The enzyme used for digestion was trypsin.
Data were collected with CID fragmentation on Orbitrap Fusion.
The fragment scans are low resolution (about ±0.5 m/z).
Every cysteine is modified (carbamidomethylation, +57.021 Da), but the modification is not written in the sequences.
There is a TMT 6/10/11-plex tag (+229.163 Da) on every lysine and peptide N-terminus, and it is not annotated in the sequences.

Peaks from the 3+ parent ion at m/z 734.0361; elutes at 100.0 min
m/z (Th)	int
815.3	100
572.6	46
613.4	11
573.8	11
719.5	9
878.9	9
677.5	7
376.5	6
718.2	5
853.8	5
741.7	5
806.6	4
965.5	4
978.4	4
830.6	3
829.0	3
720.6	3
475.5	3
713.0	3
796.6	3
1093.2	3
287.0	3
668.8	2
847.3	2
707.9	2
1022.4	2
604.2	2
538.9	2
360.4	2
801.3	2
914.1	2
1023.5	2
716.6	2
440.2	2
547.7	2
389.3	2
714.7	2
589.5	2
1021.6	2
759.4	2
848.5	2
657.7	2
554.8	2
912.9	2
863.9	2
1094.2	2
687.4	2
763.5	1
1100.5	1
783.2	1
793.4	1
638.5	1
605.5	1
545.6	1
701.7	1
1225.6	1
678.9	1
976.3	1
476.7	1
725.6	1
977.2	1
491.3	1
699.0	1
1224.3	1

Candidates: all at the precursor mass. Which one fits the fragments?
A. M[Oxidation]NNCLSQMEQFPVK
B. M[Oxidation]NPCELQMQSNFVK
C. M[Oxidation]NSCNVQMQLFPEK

A
Matched b and y ions per candidate: 16 for A, 7 for B and 3 for C.

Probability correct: 0.85
Alternative assignments: MNNCLSQM[Oxidation]EQFPVK (confidence 0.10)
Annotated peaks, taking the likeliest candidate: y1 (376.5), y2 (475.5), y3 (572.6), y3^2+ (287.0), y4 (719.5), y4^2+ (360.4), b6 (965.5), b9^2+ (677.5), b10^2+ (741.7), b11^2+ (815.3), y5-17 (830.6), y4 iso1 (720.6)